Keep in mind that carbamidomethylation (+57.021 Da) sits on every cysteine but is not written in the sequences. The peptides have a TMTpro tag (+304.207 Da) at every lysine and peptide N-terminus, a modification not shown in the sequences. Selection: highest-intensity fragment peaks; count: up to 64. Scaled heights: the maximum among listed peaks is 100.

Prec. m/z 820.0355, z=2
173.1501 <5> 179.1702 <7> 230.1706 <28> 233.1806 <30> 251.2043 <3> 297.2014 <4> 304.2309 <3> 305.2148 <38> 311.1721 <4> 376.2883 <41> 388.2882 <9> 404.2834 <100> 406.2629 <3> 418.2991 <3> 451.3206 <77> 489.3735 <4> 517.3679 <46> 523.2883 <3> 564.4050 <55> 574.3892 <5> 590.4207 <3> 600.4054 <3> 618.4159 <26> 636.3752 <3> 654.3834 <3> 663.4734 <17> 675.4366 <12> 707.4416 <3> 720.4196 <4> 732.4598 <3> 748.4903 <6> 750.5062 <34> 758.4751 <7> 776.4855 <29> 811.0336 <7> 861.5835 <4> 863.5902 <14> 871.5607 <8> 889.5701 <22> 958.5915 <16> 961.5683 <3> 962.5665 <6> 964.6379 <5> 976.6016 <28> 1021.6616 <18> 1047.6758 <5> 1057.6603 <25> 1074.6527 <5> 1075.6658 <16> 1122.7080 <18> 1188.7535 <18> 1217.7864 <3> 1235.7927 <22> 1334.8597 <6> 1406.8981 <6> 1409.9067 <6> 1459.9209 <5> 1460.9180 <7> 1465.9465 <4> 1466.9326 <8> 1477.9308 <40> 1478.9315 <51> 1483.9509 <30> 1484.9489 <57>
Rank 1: VLTGTLSVLK
Certainty: very high, 99%
Modified residues: only the fixed ones
Chemical formula: C63[13C]14H137N13[15N]4O20
Share of listed intensity explained: 67%
Source protein: Tubulin-specific chaperone E (TBCE, Q15813)
Protein positions: 198-207
Organism: Homo sapiens
Cleavage: one end was not made by the enzyme
Peak assignments:
173.1501 <5> [unassigned] 179.1702 <7> [unassigned] 230.1706 <28> [unassigned] 233.1806 <30> [unassigned] 251.2043 <3> [unassigned] 297.2014 <4> [unassigned] 304.2309 <3> [unassigned] 305.2148 <38> [whole tag] 311.1721 <4> [unassigned] 376.2883 <41> [a1] 388.2882 <9> [unassigned] 404.2834 <100> [b1] 406.2629 <3> [unassigned] 418.2991 <3> [unassigned] 451.3206 <77> [y1] 489.3735 <4> [a2] 517.3679 <46> [b2] 523.2883 <3> [unassigned] 564.4050 <55> [y2] 574.3892 <5> [unassigned] 590.4207 <3> [a3] 600.4054 <3> [b3-H2O] 618.4159 <26> [b3] 636.3752 <3> [unassigned] 654.3834 <3> [unassigned] 663.4734 <17> [y3] 675.4366 <12> [b4] 707.4416 <3> [unassigned] 720.4196 <4> [unassigned] 732.4598 <3> [unassigned] 748.4903 <6> [a5] 750.5062 <34> [y4] 758.4751 <7> [b5-H2O] 776.4855 <29> [b5] 811.0336 <7> [p-H2O 2+] 861.5835 <4> [unassigned] 863.5902 <14> [y5] 871.5607 <8> [b6-H2O] 889.5701 <22> [b6] 958.5915 <16> [b7-H2O] 961.5683 <3> [unassigned] 962.5665 <6> [unassigned] 964.6379 <5> [y6] 976.6016 <28> [b7] 1021.6616 <18> [y7] 1047.6758 <5> [a8] 1057.6603 <25> [b8-H2O] 1074.6527 <5> [unassigned] 1075.6658 <16> [b8] 1122.7080 <18> [y8] 1188.7535 <18> [b9] 1217.7864 <3> [y9-H2O] 1235.7927 <22> [y9] 1334.8597 <6> [unassigned] 1406.8981 <6> [unassigned] 1409.9067 <6> [unassigned] 1459.9209 <5> [unassigned] 1460.9180 <7> [unassigned] 1465.9465 <4> [unassigned] 1466.9326 <8> [unassigned] 1477.9308 <40> [unassigned] 1478.9315 <51> [unassigned] 1483.9509 <30> [unassigned] 1484.9489 <57> [unassigned]

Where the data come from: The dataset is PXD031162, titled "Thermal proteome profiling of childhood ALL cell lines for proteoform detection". Species sampled: Homo sapiens. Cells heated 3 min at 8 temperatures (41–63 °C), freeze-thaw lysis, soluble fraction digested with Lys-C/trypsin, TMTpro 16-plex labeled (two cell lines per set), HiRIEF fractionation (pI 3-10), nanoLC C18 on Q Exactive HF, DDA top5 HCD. The sample was digested using trypsin. Instrument: Q Exactive HF, HCD.